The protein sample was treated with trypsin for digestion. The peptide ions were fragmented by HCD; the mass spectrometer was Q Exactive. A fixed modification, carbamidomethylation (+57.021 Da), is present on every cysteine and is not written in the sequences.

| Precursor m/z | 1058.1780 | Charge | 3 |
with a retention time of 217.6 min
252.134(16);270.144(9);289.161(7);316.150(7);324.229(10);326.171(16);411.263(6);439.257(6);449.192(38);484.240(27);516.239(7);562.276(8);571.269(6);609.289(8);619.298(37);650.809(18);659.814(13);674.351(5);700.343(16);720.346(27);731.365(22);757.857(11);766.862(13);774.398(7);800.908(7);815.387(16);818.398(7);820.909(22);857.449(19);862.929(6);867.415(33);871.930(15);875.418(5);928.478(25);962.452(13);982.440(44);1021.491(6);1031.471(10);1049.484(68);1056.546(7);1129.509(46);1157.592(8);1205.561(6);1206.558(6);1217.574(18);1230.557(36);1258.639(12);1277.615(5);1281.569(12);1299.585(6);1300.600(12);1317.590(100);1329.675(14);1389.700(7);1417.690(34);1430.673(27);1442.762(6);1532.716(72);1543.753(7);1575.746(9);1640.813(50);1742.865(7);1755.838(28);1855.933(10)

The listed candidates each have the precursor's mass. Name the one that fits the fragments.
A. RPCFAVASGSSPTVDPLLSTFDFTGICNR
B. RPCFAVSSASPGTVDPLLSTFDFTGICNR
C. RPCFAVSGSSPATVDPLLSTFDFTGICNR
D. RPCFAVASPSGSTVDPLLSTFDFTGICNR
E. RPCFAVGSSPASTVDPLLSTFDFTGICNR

C
Series b and y, matched ions: 28 for A, 29 for B, 32 for C, 28 for D and 30 for E.

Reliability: 99%
Peak labels:
252.134 → int PAT-18
270.144 → int PAT
289.161 → y2
316.150 → int TVD
324.229 → int PLL
326.171 → int DPL
411.263 → int PLLS
439.257 → int DPLL
449.192 → y3
484.240 → int PATVD
516.239 → b10-18^2
562.276 → y4
609.289 → b12^2
619.298 → y5
650.809 → b13-18^2
659.814 → b13^2
700.343 → b14-18^2
720.346 → y6
731.365 → b6
757.857 → b15-18^2
766.862 → b15^2
815.387 → b16^2
818.398 → b7
820.909 → y14^2
862.929 → b17-18^2
867.415 → y7
871.930 → b17^2
875.418 → b8
928.478 → b18^2
962.452 → b9
982.440 → y8
1021.491 → a10
1031.471 → b10-18
1049.484 → b10
1129.509 → y9
1217.574 → b12
1230.557 → y10
1277.615 → b24^2
1299.585 → y11-18
1300.600 → b13-18
1317.590 → y11
1389.700 → a14
1417.690 → b14
1430.673 → y12
1532.716 → b15
1543.753 → y13
1640.813 → y14
1742.865 → b17
1755.838 → y15
1855.933 → b18
Probably co-isolated: NLFADLLATTQAPSATATGPR/2 at m/z 1058.56, with b6 674.351, y9 857.449, y11 1056.546, y12 1157.592, y13 1258.639, y14 1329.675, y15 1442.762